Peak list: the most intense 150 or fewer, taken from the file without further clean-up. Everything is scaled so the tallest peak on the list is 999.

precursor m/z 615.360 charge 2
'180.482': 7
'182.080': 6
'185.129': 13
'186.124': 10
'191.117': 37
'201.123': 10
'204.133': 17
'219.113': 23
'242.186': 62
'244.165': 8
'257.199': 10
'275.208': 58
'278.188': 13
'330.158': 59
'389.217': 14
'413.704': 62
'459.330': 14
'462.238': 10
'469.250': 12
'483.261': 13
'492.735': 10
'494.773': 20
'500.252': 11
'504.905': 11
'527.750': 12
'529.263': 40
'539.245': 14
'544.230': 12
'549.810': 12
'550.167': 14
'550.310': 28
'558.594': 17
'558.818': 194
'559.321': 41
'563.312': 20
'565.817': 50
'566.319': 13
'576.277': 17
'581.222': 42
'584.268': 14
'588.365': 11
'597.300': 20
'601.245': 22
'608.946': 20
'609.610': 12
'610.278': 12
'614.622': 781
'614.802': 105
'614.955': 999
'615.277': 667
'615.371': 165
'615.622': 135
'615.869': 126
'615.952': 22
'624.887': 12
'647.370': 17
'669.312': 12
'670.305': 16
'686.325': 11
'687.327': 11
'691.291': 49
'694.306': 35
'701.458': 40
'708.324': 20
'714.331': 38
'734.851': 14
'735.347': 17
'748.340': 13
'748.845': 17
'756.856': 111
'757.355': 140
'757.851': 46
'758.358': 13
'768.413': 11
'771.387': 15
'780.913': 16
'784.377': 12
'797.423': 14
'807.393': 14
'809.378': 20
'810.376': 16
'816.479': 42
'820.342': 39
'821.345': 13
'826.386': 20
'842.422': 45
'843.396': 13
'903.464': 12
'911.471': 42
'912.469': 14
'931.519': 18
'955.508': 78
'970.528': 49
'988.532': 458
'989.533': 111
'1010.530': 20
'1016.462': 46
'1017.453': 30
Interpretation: LKGDDLQ(+0.98)AIKK
How sure: 99%
Elemental formula: C54H96N14O18 | Protein: Heterogeneous nuclear ribonucleoproteins C1/C2 (HNRNPC, P07910) | Observed mass: 1228.705 Da | Order not shown by the fragments: none
Fragment matches: 185.129 (internal AI), 186.124 (internal KG), 242.186 (b(2)), 257.199 (y(2)-H2O), 275.208 (y(2)), 459.330 (y(4)), 469.250 (b(9)-H2O^2+), 494.773 (y(9)^2+), 529.263 (b(5)), 549.810 (y(10)-H2O^2+), 550.310 (y(10)-NH3^2+), 558.818 (y(10)^2+), 559.321 (y(10)^2+ 13C), 588.365 (y(5)), 701.458 (y(6)), 771.387 (b(7)), 816.479 (y(7)), 842.422 (b(8)), 931.519 (y(8)), 955.508 (b(9)), 970.528 (y(9)-H2O), 988.532 (y(9)), 989.533 (y(9) 13C)

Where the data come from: Taxonomy: Homo sapiens. Sample conditions: run type: fraction series; material: cell lysate tryptic digest; method: 2D SCX-RP UHPLC-MS/MS, long gradients; fraction: SCX 100 mM salt step. Protein digestion was performed with trypsin. Fragmentation was done with HCD.